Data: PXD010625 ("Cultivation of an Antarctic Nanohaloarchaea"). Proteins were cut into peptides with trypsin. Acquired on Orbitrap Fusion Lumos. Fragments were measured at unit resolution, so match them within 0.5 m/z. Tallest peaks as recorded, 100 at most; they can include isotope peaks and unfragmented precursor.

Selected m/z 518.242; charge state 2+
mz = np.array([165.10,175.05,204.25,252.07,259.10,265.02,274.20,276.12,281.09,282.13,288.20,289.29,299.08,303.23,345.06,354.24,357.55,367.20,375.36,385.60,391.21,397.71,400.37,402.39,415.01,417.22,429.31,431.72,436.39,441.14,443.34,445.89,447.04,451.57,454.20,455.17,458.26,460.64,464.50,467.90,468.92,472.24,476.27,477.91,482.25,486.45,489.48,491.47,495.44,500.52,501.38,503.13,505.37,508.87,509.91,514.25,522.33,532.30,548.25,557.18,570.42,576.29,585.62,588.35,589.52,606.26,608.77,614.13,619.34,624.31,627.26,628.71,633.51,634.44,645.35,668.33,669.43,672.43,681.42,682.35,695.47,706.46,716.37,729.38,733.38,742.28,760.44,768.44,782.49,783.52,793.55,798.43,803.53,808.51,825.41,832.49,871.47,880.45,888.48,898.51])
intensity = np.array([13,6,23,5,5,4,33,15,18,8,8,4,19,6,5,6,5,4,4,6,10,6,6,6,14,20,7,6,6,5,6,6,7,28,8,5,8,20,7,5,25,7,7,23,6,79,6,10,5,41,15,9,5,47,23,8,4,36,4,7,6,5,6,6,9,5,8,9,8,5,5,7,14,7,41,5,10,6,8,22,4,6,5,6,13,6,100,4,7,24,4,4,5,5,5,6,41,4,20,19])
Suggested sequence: M[Oxidation]QDIDNVGK
How sure: 99%
Runners-up: -
Elemental formula: C41H70N12O17S
Theoretical neutral mass: 1034.4703 Da
Share of listed intensity explained: 32%
Bond coverage: 7 of 8
Observed mass: 1034.469 Da
Residues the ladder does not order: G8-K9
Matched peaks: y7 = 760.44, parent-H2O++ = 508.87, y6 = 645.35, y8-NH3 or b8-H2O = 871.47, y5 = 532.30, y2 = 204.25, y8 = 888.48, y4 = 417.22, b2 = 276.12, b6 = 733.38, b3 = 391.21, b5 = 619.34, y5-H2O = 514.25, y3 = 303.23, b2-NH3 = 259.10, b6-NH3 = 716.37